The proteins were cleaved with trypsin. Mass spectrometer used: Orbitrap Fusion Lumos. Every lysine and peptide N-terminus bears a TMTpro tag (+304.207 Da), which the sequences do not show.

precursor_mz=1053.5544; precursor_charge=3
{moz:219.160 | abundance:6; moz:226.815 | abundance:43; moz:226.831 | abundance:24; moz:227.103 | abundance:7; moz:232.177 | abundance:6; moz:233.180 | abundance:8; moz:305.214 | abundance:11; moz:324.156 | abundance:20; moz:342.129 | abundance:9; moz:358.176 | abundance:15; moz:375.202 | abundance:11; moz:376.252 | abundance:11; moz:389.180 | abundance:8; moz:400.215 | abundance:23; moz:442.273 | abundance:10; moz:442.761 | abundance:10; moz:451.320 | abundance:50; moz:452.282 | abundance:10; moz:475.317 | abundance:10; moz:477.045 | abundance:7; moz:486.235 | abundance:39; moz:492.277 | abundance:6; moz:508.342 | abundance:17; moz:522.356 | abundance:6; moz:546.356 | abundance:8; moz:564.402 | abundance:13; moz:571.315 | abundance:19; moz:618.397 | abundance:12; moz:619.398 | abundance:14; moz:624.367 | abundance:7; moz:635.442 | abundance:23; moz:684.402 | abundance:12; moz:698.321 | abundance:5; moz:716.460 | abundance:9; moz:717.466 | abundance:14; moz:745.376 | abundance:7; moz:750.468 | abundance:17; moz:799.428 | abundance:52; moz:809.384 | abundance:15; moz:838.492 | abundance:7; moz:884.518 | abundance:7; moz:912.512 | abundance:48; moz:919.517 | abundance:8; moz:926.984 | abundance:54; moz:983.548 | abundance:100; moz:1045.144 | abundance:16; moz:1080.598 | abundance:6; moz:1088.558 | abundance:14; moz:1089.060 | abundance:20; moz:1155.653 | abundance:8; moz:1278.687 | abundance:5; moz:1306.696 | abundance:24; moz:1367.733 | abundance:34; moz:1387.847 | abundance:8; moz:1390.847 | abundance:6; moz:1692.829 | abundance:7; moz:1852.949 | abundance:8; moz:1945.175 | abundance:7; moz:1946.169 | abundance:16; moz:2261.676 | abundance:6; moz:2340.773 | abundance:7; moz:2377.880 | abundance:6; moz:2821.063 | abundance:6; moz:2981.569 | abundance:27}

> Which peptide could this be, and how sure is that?
HELDIAPPEPPYQPDEIYDALK, 99%

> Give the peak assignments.
983.548: b6
926.984: y13^2+
799.428: b4
451.320: y1
912.512: b5
486.235: int(PPYQ)
1367.733: y9
1306.696: b9
635.442: y3
400.215: b4^2+
1089.060: y16^2+ isotope
324.156: int(PPE)
571.315: b2
750.468: y4
358.176: int(PPY)
1088.558: y16^2+
564.402: y2
684.402: b3
305.214: cleaved tag
442.273: b1
342.129: int(PDE)
1852.949: y13
389.180: int(PYQ)
1155.653: y7
227.103: int(PE)
884.518: a5
492.277: b6^2+
1080.598: b7

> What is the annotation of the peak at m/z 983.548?
m/z: 983.548 | Ion: b6 | Description: the first 6 residues (HELDIA), charge 1+

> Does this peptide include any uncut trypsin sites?
Missed cleavages: none.

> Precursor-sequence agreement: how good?
The m/z calculates to 1053.5562, so the error is -1.7 ppm.

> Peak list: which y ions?
y1, y2, y3, y4, y7, y9, y13 and y16.